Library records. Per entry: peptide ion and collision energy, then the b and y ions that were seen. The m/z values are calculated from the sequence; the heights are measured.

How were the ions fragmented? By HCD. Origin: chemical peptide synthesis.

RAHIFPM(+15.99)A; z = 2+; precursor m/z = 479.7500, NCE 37
625.357  1000 (b5)
334.143  720 (y3)
365.204  540 (b3)
478.288  530 (b4)
237.090  280 (y2)
313.182  190 (b5++)
239.648  120 (b4++)
361.708  60 (b6++)
228.146  40 (b2)
481.212  40 (y4)
435.226  10 (b7++)

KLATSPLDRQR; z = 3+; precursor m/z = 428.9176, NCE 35
578.825  1000 (y10++)
522.283  760 (y9++)
175.119  140 (y1)
486.765  110 (y8++)
230.143  80 (y3++)
392.725  60 (y6++)
459.279  60 (y3)
436.241  50 (y7++)
303.178  30 (y2)
242.186  20 (b2)

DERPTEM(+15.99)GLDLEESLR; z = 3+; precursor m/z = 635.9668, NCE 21
861.431  1000 (y7)
633.320  750 (y5)
580.748  570 (b10++)
523.235  540 (b9++)
504.278  420 (y4)
466.693  410 (b8++)
637.290  380 (b11++)
746.404  360 (y6)
932.378  340 (b8)
175.119  320 (y1)
288.203  270 (y2)
701.811  200 (b12++)
1160.489  190 (b10)
753.361  180 (y13++)
401.178  160 (b3)
728.321  160 (b6)
375.235  150 (y3)
438.182  150 (b7++)
589.790  130 (y10++)
373.706  120 (y6++)
875.356  120 (b7)
1031.537  120 (y9)
766.333  100 (b13++)
831.412  90 (y14++)
431.219  70 (y7++)
1045.462  70 (b9)
516.272  60 (y9++)
599.278  50 (b5)
974.515  50 (y8)
487.761  30 (y8++)
654.311  30 (y11++)
245.077  20 (b2)
1273.573  20 (b11)

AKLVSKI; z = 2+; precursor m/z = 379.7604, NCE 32
347.229  1000 (y3)
559.381  750 (y5)
446.297  600 (y4)
200.139  590 (b2)
260.197  560 (y2)
313.223  280 (b3)
132.102  250 (y1)
344.242  230 (y6++)
412.292  120 (b4)
499.324  50 (b5)
627.419  40 (b6)
687.476  40 (y6)

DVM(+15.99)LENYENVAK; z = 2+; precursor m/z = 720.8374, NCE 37
362.138  1000 (b3)
215.103  720 (b2)
218.150  490 (y2)
966.453  390 (y8)
431.261  370 (y4)
837.410  350 (y7)
560.304  280 (y5)
1079.537  270 (y9)
147.113  230 (y1)
317.218  190 (y3)
723.367  180 (y6)
475.222  60 (b4)
540.272  50 (y9++)
604.265  20 (b5)
1226.572  20 (y10)
881.371  10 (b7)

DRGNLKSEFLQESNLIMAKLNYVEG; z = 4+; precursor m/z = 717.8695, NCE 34
809.895  1000 (b14++)
866.437  649 (b15++)
709.357  316 (b12++)
556.284  298 (b5)
1024.513  298 (y9)
644.836  281 (b11++)
205.082  263 (y2)
580.807  263 (b10++)
577.960  228 (b15+++)
922.979  193 (b16++)
684.379  175 (b6)
1024.017  158 (b18++)
524.265  140 (b9++)
752.873  140 (b13++)
900.453  123 (b8)
893.473  105 (y8)
988.499  105 (b17++)
1160.606  105 (b10)
473.241  88 (b12+++)
763.407  88 (b20+++)
822.436  88 (y7)
304.150  53 (y3)
443.200  53 (b4)
450.730  53 (b8++)
771.411  53 (b7)
1137.597  53 (y10)
272.135  35 (b2)
847.440  35 (y22+++)
1144.607  35 (b20++)

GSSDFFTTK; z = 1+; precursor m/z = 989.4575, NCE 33
349.208  1000 (y3)
496.277  640 (y4)
248.160  490 (y2)
347.120  430 (b4)
494.188  430 (b5)
643.345  400 (y5)
147.113  300 (y1)
145.061  130 (b2)
641.257  120 (b6)
742.304  90 (b7)
758.372  80 (y6)
845.404  70 (y7)
932.436  40 (y8)
232.093  30 (b3)

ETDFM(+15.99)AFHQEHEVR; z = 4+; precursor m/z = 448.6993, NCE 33
467.728  1000 (y7++)
576.781  850 (y9++)
274.187  570 (y2)
797.390  560 (y6)
541.262  540 (y8++)
650.299  430 (y10++)
540.289  340 (y4)
669.331  330 (y5)
175.119  320 (y1)
403.230  300 (y3)
482.891  200 (y11+++)
270.648  170 (y4++)
433.868  160 (y10+++)
934.449  150 (y7)
384.856  130 (y9+++)
312.155  90 (y7+++)
399.199  90 (y6++)
521.233  80 (y12+++)
723.833  50 (y11++)
781.346  40 (y12++)
335.169  30 (y5++)
1081.517  30 (y8)
1152.554  10 (y9)

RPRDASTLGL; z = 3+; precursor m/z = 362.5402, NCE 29
477.759  1000 (b9++)
392.707  830 (b7++)
132.102  550 (y1)
189.123  440 (y2)
449.249  380 (b8++)
263.148  270 (b4++)
342.183  100 (b6++)
784.406  30 (b7)
298.667  20 (b5++)

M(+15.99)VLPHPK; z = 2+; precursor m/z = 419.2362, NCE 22
478.277  1000 (y4)
591.361  950 (y5)
244.166  730 (y2)
247.111  670 (b2)
360.195  550 (b3)
594.307  440 (b5)
381.224  160 (y3)
690.430  140 (y6)
147.113  50 (y1)

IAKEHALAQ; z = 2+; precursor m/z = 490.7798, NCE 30
147.076  1000 (y1)
218.114  458 (y2)
650.362  333 (b6)
834.483  271 (b8)
763.446  250 (b7)
185.128  208 (b2)
796.431  208 (y7)
867.468  208 (y8)
579.325  188 (b5)
434.238  167 (y8++)
325.685  104 (b6++)
382.227  104 (b7++)
398.719  104 (y7++)
417.745  104 (b8++)
668.336  83 (y6)